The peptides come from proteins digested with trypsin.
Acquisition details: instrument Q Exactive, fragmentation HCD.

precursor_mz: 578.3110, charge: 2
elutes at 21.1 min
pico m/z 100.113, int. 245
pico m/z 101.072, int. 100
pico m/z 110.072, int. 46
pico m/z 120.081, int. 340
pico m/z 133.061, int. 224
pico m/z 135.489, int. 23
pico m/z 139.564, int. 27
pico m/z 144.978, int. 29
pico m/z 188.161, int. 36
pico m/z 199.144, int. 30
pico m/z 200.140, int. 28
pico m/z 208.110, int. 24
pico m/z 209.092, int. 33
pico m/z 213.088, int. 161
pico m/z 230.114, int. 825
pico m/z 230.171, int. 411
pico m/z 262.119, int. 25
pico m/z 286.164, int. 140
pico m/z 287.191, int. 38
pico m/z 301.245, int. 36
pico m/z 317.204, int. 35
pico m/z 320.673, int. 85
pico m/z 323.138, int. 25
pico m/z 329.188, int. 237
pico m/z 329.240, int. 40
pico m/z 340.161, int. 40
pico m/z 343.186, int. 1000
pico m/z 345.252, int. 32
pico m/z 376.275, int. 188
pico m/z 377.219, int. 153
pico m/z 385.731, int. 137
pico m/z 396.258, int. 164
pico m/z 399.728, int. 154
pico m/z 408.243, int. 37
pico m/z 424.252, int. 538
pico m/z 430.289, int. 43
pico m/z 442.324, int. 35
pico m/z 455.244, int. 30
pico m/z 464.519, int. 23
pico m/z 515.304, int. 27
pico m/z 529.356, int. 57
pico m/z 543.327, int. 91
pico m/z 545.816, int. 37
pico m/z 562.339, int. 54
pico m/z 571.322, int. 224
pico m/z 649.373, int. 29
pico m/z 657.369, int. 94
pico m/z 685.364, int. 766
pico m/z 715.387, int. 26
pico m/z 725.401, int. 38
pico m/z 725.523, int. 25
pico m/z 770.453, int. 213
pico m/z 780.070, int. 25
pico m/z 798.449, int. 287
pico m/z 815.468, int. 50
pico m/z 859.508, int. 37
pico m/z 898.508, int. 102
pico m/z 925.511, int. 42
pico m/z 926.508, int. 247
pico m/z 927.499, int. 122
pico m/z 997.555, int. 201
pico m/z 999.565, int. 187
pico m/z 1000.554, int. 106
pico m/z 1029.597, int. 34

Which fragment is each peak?
y1	133.061
y2	230.114
b1	287.191
b2	424.252
b3	571.322
b4	685.364
b4²⁺	343.186
b5	798.449
b5²⁺	399.728
b6	926.508
y2-NH3	213.088
y3-H2O	340.161
b6-NH3²⁺	455.244
a2	396.258
a3	543.327
a4	657.369
a5	770.453
a6	898.508
internal FN	262.119
Q immonium	101.072
H immonium	110.072
F immonium	120.081
whole tag	230.171

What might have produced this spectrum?
(+229.16)-GHFNIQPN (99%)

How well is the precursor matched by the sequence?
With a calculated m/z of 578.3090, the error comes to +3.4 ppm.

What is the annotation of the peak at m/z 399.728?
m/z 399.728 is identified as b5²⁺, representing the first 5 residues (GHFNI), charge 2+.

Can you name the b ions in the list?
b1, b2, b3, b4, b5 and b6.

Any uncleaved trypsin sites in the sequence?
None were missed.